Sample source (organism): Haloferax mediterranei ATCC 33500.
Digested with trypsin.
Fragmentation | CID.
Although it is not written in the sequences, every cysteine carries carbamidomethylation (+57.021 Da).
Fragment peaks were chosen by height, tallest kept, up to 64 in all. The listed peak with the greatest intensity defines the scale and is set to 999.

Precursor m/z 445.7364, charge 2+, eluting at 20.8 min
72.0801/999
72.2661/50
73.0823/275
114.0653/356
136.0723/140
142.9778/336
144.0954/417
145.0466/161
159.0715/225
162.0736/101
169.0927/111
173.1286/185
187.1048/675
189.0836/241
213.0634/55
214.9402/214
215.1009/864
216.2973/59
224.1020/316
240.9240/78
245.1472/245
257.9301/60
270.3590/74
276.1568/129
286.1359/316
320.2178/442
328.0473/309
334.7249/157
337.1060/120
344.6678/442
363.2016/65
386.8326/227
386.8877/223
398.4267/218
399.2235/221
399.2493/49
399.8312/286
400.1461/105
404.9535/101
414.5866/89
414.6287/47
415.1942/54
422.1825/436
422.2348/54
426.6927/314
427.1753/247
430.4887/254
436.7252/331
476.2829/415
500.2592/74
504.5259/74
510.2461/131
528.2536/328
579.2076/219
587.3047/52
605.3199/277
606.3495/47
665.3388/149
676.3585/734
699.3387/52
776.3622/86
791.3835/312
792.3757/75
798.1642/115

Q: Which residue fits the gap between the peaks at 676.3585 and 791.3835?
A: Difference 115.0250, in line with aspartate (D) (residue mass 115.0269).

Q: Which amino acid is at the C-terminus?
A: The residue is arginine (R).

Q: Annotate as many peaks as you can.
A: 72.0801 is imm(V); 187.1048 is a2; 215.1009 is b2; 286.1359 is b3; 436.7252 is p-H2O^2; 476.2829 is y4; 510.2461 is b5-H2O; 587.3047 is y5-H2O; 605.3199 is y5; 676.3585 is y6; 791.3835 is y7

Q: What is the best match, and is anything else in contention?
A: VDAELSTR (confidence 99%)

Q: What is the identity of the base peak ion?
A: m/z 72.0801 is labelled imm(V), which refers to the immonium ion of valine.